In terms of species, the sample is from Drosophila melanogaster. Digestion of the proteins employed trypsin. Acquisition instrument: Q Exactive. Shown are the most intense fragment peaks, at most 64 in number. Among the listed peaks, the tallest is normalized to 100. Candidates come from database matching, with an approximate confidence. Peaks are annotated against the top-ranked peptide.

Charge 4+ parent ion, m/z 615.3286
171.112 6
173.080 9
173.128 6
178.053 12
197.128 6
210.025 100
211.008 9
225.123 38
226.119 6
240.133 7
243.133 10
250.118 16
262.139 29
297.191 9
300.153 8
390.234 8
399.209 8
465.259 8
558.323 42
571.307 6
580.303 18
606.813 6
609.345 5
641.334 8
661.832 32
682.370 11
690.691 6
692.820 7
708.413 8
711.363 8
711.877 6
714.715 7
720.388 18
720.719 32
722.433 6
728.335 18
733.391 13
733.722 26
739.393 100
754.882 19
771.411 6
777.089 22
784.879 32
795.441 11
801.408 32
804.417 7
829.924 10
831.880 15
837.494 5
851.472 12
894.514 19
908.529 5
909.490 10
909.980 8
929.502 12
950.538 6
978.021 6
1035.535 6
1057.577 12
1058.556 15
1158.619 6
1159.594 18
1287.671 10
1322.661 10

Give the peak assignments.
* 262.14 = y2 +DK
* 390.23 = y3 +K
* 558.32 = y5 +PA
* 801.41 = y7 +NE
* 929.50 = y8 +K
* 465.26 = y8++
* 1058.56 = y9 +E
* 1159.59 = y10 +T
* 580.30 = y10++
* 1322.66 = y11 +Y
* 661.83 = y11++
* 711.36 = y12++ +V
* 754.88 = y13++ +S
* 804.42 = y14++ +V
* 909.49 = y16++ +PL
* 682.37 = y18+++ +AR
* 720.39 = y19+++ +N
* 739.39 = y20+++ +G
* 777.09 = y21+++ +L
* 243.13 = b2 +[Acetyl]-SL
* 300.15 = b3 +G
* 641.33 = b6 +NAR
* 851.47 = b8 +PL
* 950.54 = b9 +V
* 225.12 = b2-H2O
* 171.11 = int LG
* 297.19 = int PAK
* 399.21 = int GNAR
* 720.72 = y19+++ M+1

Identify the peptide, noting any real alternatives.
[Acetyl]-SLGNARPLVSVYTEKNEPAKDK, probability 99%

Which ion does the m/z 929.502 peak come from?
m/z 929.502 = y8; the last 8 residues (KNEPAKDK), charge 1+.